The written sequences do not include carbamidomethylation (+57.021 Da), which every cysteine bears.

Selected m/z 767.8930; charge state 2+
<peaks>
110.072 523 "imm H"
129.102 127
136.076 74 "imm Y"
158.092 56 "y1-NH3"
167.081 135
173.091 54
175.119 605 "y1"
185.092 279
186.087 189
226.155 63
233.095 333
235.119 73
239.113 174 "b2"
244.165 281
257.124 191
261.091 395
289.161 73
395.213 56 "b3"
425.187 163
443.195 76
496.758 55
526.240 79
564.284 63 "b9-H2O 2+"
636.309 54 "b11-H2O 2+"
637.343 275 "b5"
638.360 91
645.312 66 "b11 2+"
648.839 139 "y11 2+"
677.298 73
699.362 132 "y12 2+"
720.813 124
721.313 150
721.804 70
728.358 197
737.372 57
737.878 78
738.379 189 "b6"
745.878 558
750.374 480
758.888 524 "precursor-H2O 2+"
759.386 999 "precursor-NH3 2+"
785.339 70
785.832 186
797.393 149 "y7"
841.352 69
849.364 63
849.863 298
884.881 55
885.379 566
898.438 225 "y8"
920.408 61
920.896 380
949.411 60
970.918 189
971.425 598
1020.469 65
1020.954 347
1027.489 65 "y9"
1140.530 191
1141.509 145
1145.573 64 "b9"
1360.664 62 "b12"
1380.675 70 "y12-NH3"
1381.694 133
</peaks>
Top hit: HTRLETPFYSGAR - firm
Formula: C68H103N21O20
Theoretical neutral mass: 1533.7688 Da
Matched intensity: 37%
Bonds covered: 9 of 12
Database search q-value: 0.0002
Protein match: Coproheme decarboxylase (chdC, Q0RNY3)
Measured neutral mass: 1533.771 Da
Order not shown by the fragments: P7-Y9, S10-G11

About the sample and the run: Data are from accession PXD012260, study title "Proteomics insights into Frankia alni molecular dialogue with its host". The sample was taken from Frankia alni ACN14a. Sample conditions: strain: ACN14a. The proteins had been digested by trypsin. Data acquired on Q Exactive.